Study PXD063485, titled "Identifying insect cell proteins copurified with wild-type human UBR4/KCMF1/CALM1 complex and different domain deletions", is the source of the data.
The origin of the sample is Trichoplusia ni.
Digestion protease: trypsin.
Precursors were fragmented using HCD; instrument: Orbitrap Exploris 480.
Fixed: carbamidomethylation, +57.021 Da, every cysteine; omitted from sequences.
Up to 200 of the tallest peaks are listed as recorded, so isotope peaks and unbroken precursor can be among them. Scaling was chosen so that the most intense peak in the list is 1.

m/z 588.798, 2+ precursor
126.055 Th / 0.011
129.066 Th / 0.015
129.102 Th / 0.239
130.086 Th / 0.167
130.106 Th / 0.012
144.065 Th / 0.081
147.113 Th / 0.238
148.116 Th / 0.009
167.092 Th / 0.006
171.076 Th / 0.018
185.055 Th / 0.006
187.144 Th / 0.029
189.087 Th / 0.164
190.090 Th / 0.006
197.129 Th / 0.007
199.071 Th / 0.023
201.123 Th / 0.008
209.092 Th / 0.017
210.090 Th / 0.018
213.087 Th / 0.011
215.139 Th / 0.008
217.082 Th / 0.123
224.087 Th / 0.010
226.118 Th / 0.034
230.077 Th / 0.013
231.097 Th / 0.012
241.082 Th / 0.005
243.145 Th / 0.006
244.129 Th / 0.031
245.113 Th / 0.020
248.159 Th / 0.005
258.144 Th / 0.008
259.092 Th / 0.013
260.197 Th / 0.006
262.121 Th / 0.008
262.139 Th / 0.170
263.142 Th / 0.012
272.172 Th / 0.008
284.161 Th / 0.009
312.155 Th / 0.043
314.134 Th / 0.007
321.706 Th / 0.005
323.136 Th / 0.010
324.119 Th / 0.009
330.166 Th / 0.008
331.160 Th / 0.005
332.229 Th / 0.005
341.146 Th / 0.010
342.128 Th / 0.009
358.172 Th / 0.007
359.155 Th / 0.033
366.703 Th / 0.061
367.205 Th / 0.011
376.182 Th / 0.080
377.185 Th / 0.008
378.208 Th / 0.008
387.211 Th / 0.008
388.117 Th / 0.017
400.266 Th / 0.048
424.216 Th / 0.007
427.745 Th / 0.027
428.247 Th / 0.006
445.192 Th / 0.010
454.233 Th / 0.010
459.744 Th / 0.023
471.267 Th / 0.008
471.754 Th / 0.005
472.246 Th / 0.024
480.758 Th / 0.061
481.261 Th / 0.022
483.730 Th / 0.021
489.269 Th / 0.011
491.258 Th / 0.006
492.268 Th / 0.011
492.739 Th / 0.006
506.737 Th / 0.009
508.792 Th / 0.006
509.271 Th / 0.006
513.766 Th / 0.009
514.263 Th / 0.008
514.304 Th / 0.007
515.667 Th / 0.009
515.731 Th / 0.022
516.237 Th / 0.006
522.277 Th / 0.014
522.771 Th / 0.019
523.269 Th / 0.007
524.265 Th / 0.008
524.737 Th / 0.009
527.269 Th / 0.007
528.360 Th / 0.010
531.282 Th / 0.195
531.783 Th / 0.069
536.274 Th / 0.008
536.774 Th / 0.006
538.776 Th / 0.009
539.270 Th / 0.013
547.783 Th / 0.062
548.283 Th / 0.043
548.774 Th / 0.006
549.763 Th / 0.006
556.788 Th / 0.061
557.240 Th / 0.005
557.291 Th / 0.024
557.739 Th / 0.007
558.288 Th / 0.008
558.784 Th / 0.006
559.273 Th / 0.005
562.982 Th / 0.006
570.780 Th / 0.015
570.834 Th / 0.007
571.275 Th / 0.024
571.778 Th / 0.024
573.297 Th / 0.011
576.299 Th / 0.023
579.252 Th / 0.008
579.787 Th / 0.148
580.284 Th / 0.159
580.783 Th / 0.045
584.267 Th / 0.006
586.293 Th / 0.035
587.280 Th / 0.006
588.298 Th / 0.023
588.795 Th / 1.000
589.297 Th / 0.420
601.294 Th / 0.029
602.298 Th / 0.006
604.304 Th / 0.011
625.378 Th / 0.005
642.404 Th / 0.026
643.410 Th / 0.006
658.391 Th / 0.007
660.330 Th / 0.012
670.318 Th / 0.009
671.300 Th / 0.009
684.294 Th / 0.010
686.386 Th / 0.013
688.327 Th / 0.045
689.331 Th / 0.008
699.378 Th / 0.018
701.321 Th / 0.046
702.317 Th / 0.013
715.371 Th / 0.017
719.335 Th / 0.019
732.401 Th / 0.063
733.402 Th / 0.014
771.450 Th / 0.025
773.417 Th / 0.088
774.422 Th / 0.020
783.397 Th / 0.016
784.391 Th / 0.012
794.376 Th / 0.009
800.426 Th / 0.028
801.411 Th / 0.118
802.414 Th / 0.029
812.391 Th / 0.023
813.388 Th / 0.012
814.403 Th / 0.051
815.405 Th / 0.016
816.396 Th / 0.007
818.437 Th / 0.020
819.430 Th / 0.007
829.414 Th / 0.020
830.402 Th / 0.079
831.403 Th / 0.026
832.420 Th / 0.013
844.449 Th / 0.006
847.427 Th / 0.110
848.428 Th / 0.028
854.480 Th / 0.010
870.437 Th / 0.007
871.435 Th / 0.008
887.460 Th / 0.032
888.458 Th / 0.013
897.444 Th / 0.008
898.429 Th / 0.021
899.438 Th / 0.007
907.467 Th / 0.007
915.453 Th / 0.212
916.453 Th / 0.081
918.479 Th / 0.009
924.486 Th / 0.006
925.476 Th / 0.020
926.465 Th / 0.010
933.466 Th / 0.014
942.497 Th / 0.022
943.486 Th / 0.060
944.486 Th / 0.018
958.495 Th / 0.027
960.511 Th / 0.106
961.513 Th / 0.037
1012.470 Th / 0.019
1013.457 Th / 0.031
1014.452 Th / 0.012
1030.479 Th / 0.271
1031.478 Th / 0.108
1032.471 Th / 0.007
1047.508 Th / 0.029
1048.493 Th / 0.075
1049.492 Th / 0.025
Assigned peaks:
y1: 147.113
y2: 262.139
y3: 376.182
y4: 489.269
y5: 576.299
y6: 732.401
y6 2+: 366.703
y7: 847.427
y7 2+: 424.216
y8: 960.511
y8 2+: 480.758
y9 2+: 531.282
b2: 217.082
b3: 330.166
b4: 445.192
b5: 601.294
b6: 688.327
b7: 801.411
b8: 915.453
b9: 1030.479
y1-H2O: 129.102
y1-NH3: 130.086
y2-H2O: 244.129
y2-NH3: 245.113
y3-H2O: 358.172
y3-NH3: 359.155
y5-H2O: 558.288
y5-NH3: 559.273
y6-NH3: 715.371
y7-H2O: 829.414
y7-NH3: 830.402
y8-H2O: 942.497
y8-NH3: 943.486
y8-H2O 2+: 471.754
y9-H2O 2+: 522.277
y9-NH3 2+: 522.771
b2-H2O: 199.071
b3-H2O: 312.155
b5-NH3: 584.267
b6-H2O: 670.318
b6-NH3: 671.300
b7-H2O: 783.397
b8-H2O: 897.444
b8-NH3: 898.429
b9-H2O: 1012.470
b9-NH3: 1013.457
b9-H2O 2+: 506.737
a2: 189.087
a5: 573.297
a6: 660.330
a7: 773.417
a8: 887.460
precursor-H2O 2+: 579.787
precursor-NH3 2+: 580.284
precursor 2+: 588.795
internal TL-CO: 187.144
internal TL-H2O: 197.129
internal SL: 201.123
internal TL: 215.139
internal ND: 230.077
internal RSLN: 471.267
y1-H2O iso1: 130.106
y1 iso1: 148.116
a2 iso1: 190.090
y2 iso1: 263.142
y6 2+ iso1: 367.205
y3 iso1: 377.185
y8 2+ iso1: 481.261
y9-NH3 2+ iso1: 523.269
y9 2+ iso1: 531.783
precursor-NH3 2+ iso1: 580.783
precursor 2+ iso1: 589.297
b5 iso1: 602.298
b6 iso1: 689.331
y6 iso1: 733.402
a7 iso1: 774.422
b7 iso1: 802.414
y7-NH3 iso1: 831.403
y7 iso1: 848.428
a8 iso1: 888.458
b8-NH3 iso1: 899.438
b8 iso1: 916.453
y8-NH3 iso1: 944.486
y8 iso1: 961.513
b9-NH3 iso1: 1014.452
b9 iso1: 1031.478
Candidate: DTLDRSLNDK (almost certain, 99%)
Molecular formula: C47H81N15O20; Backbone bonds with an ion: 9 of 9; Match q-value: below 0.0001; Protein match: Receptor expression-enhancing protein (LOC113496064, A0A7E5VRJ7); Residues the ladder does not order: none